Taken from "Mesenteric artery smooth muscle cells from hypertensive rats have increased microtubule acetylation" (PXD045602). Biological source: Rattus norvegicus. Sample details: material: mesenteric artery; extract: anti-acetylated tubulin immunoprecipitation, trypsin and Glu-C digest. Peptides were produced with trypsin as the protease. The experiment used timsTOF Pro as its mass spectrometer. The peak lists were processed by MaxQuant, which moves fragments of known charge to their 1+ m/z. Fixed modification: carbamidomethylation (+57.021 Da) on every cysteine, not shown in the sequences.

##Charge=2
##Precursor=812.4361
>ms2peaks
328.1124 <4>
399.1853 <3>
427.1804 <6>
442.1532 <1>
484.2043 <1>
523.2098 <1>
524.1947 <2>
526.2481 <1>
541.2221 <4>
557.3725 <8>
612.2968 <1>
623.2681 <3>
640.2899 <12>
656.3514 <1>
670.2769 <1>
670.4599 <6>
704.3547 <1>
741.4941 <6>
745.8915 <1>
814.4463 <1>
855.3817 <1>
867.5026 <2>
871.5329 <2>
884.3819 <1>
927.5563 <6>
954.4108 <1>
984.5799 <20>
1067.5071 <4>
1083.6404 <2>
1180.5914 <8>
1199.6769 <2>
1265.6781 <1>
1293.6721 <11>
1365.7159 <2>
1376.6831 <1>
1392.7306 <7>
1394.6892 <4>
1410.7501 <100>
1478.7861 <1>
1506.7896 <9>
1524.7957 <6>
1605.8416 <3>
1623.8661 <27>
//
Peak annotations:
  328.11 int PDD
  427.18 int PDDV
  442.15 int NPDD
  484.20 int PDDVG
  523.21 b5-H2O
  524.19 b5-NH3
  541.22 b5
  557.37 y5
  612.30 a6
  623.27 b6-NH3
  640.29 b6
  670.46 y6
  741.49 y7
  927.56 y9
  954.41 b10
  984.58 y10
  1067.51 b11
  1083.64 y11
  1376.68 b14-NH3
  1392.73 y14-H2O
  1410.75 y14
  1478.79 a15
  1506.79 b15
  1524.80 y15
  1623.87 precursor
Possible peptides: {"VNPDDVGGEALGRLLV": 0.99}
Modified residues: none
Formula: C70H118N20O24
Share of listed intensity explained: 84%
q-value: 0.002